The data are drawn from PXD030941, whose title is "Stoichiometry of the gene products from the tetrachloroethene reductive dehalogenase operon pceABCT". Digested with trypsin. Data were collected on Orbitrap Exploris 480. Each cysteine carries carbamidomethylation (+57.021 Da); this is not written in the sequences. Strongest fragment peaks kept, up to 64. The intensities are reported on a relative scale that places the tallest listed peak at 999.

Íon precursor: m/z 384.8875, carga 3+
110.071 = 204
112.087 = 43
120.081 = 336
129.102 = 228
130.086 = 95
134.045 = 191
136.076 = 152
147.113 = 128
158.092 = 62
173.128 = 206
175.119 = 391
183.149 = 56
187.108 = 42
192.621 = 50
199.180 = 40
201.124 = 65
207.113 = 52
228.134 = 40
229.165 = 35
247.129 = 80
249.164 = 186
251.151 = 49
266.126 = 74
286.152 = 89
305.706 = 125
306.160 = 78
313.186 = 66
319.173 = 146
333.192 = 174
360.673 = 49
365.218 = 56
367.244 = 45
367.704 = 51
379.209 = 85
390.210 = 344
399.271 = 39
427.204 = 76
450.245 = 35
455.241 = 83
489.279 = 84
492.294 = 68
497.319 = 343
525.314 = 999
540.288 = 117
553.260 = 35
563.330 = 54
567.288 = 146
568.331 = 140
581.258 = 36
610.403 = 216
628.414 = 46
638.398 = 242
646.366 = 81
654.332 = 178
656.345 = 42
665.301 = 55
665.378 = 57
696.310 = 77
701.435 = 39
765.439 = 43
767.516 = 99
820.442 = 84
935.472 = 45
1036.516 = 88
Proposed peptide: GAHLIATVASGR (0.99)
PTMs: none
Precursor error: -0.4 ppm
Share of listed intensity explained: 21%
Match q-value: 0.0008
Peptide ends: one end was not made by the enzyme
Annotation:
110.071 = 204 [imm(H)]
112.087 = 43 [imm(R-NH3)]
120.081 = 336 [?]
129.102 = 228 [?]
130.086 = 95 [?]
134.045 = 191 [?]
136.076 = 152 [?]
147.113 = 128 [?]
158.092 = 62 [y1-NH3]
173.128 = 206 [?]
175.119 = 391 [y1]
183.149 = 56 [?]
187.108 = 42 [?]
192.621 = 50 [?]
199.180 = 40 [?]
201.124 = 65 [?]
207.113 = 52 [?]
228.134 = 40 [?]
229.165 = 35 [?]
247.129 = 80 [?]
249.164 = 186 [?]
251.151 = 49 [?]
266.126 = 74 [b3]
286.152 = 89 [?]
305.706 = 125 [?]
306.160 = 78 [?]
313.186 = 66 [?]
319.173 = 146 [y3]
333.192 = 174 [?]
360.673 = 49 [?]
365.218 = 56 [?]
367.244 = 45 [?]
367.704 = 51 [?]
379.209 = 85 [b4]
390.210 = 344 [y4]
399.271 = 39 [?]
427.204 = 76 [?]
450.245 = 35 [?]
455.241 = 83 [?]
489.279 = 84 [y5]
492.294 = 68 [b5]
497.319 = 343 [?]
525.314 = 999 [?]
540.288 = 117 [?]
553.260 = 35 [?]
563.330 = 54 [b6]
567.288 = 146 [?]
568.331 = 140 [?]
581.258 = 36 [?]
610.403 = 216 [?]
628.414 = 46 [?]
638.398 = 242 [?]
646.366 = 81 [b7-H2O]
654.332 = 178 [?]
656.345 = 42 [?]
665.301 = 55 [?]
665.378 = 57 [?]
696.310 = 77 [?]
701.435 = 39 [?]
765.439 = 43 [?]
767.516 = 99 [?]
820.442 = 84 [?]
935.472 = 45 [?]
1036.516 = 88 [?]